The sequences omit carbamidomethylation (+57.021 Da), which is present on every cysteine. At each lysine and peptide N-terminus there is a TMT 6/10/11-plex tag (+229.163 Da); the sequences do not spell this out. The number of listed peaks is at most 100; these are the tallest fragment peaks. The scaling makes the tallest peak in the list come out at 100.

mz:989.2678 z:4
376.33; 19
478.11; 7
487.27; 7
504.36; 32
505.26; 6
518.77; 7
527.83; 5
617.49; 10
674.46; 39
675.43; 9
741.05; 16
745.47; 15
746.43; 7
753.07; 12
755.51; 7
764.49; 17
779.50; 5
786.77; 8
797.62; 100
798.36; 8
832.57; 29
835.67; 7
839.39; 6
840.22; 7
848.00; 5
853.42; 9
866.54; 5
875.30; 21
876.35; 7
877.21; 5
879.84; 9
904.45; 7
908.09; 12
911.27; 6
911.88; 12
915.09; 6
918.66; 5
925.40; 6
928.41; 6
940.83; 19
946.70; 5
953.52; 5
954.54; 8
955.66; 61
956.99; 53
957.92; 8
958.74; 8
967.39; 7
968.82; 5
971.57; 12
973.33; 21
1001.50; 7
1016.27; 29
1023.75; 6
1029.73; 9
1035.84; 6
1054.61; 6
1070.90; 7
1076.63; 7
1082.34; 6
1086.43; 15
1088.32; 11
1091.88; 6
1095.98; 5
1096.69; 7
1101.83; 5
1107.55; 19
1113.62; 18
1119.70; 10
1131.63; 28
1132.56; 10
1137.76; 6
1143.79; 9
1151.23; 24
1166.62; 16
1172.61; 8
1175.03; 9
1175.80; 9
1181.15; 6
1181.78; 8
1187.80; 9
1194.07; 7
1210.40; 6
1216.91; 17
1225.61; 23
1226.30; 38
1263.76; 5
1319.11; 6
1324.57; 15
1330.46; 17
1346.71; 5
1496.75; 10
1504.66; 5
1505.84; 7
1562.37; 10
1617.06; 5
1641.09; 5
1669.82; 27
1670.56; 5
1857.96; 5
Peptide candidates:
#1 DVHTALSTPGSGQLPGTNDLASTPGSGSSSISAGLQK (prob. 99%)
Formula: C161[13C]8H279N45[15N]2O61; Precursor error: +0.9 ppm; Explained intensity: 35%; Bonds covered: 17 of 36; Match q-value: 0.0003; Protein match: Disabled homolog 2-interacting protein (DAB2IP, Q5VWQ8); Residues: 648-684; Species: Homo sapiens; Precursor neutral mass: 3953.042 Da
Matched peaks: 376.33 [y1+], 504.36 [y2+], 617.49 [y3+], 674.46 [y4+], 745.47 [y5+], 832.57 [y6+], 1119.70 [y9+], 1263.76 [y11+], 753.07 [y14++], 1181.15 [y23++], 1330.46 [y26++], 866.54 [b6+], 953.52 [b7+], 1054.61 [b8+], 527.83 [b8++], 741.05 [b13++], 797.62 [b14++], 1131.63 [b21++], 1175.03 [b22++], 1225.61 [b23++], 1669.82 [b34++], 505.26 [y2+ isotope], 675.43 [y4+ isotope], 746.43 [y5+ isotope]

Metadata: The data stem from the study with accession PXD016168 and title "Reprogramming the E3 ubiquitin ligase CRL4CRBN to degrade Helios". The biological source of the sample is Homo sapiens. The digest was prepared with trypsin. Mass spectrometer: Orbitrap Fusion Lumos. Fragmentation method: CID. MS2 resolution: low (0.5 m/z tolerance).